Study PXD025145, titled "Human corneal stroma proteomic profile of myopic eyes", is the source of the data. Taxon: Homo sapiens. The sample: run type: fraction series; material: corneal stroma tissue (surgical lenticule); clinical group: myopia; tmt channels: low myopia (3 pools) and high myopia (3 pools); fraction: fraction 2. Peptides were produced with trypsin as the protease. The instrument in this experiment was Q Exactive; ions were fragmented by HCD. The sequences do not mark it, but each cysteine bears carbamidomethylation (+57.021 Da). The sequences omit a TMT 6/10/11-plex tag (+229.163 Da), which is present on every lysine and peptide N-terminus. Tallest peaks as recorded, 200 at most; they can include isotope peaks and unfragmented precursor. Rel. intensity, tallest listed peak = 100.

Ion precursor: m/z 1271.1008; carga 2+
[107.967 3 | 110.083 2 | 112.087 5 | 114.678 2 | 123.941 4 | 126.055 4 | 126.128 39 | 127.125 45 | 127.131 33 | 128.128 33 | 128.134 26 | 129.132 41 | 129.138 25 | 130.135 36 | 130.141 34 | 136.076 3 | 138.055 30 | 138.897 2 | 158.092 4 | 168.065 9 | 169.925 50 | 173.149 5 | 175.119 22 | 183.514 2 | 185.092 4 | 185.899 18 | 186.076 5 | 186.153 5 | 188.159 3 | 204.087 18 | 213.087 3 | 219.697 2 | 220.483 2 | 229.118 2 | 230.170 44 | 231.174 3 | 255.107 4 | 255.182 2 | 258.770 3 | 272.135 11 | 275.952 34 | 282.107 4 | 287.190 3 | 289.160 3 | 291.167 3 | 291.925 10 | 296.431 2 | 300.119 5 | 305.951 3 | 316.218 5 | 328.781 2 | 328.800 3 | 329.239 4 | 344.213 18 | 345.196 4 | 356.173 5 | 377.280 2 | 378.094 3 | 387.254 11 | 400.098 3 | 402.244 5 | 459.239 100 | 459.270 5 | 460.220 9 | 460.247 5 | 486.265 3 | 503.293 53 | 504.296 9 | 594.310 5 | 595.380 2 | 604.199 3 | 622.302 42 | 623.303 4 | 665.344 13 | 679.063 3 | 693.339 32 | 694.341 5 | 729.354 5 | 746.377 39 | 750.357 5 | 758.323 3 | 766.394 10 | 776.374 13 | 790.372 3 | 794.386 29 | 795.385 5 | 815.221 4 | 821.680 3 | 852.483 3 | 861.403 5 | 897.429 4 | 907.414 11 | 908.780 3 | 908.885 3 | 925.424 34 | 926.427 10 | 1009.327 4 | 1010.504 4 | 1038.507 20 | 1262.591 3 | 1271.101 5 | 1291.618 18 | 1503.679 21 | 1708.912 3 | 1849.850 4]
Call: NDYATMLPDSTEIDQDTINR
How sure: 0.99
Modified residues: only the fixed ones | Elemental formula: C103[13C]4H170N27[15N]O41S | Error: -1.3 ppm | Share of listed intensity explained: 74% | Bond coverage: 14 of 19 | Protein match: Collagen alpha-2(VI) chain (COL6A2, P12110) | Precursor neutral mass: 2540.187 Da | Order not fixed by the main ion series: P8-D9, S10-I13, Q15-D16
Peak annotations: 112.087 imm R-NH3; 126.128 reporter ion; 127.125 reporter ion; 127.131 reporter ion; 128.128 reporter ion; 128.134 reporter ion; 129.132 reporter ion; 129.138 reporter ion; 130.135 reporter ion; 130.141 reporter ion; 136.076 imm Y; 158.092 y1-NH3; 175.119 y1; 185.092 internal PD-CO; 213.087 internal PD; 229.118 internal ID; 230.170 intact tag; 231.174 intact tag isotope; 272.135 y2-NH3; 282.107 internal PDS-H2O; 289.160 y2; 300.119 internal PDS; 316.218 a1; 344.213 b1; 402.244 y3; 459.239 b2; 460.247 b2 isotope; 486.265 y4-NH3; 503.293 y4; 504.296 y4 isotope; 594.310 a3; 622.302 b3; 623.303 b3 isotope; 665.344 a4; 693.339 b4; 694.341 b4 isotope; 729.354 y6-NH3; 746.377 y6; 766.394 a5; 776.374 b5-H2O; 794.386 b5; 795.385 b5 isotope; 861.403 y7; 897.429 a6; 907.414 b6-H2O; 925.424 b6; 926.427 b6 isotope; 1038.507 b7; 1262.591 precursor-NH3(2+); 1271.101 precursor(2+); 1291.618 y11; 1503.679 y13